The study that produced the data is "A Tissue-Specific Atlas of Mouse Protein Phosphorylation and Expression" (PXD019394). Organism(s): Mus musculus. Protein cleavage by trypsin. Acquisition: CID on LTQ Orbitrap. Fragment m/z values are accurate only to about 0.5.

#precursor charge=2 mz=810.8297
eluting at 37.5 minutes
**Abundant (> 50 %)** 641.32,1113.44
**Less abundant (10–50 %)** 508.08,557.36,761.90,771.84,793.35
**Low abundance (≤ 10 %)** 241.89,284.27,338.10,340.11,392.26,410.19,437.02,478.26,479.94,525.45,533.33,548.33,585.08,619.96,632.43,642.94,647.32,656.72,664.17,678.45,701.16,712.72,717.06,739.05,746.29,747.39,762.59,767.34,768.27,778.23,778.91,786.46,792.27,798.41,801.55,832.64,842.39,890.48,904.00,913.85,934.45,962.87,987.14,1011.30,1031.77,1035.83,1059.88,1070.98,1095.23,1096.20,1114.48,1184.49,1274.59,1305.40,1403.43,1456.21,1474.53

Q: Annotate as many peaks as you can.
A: y4 at 533.33, y10 at 1113.44, y10++ at 557.36, y11 at 1184.49, y12++ at 641.32, b3 at 340.11, b4 at 437.02, b5 at 508.08, b12 at 1274.59, b13 at 1403.43, b14 at 1474.53, y7-H2O at 786.46, b3-H3PO4 at 241.89, b5-H3PO4 at 410.19, b13-H3PO4 at 1305.40, a5 at 479.94, precursor-H3PO4++ at 761.90, y10 M+1 at 1114.48

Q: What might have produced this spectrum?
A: S(ph)GDPAPPDSPSWEAK
Probability correct: 99%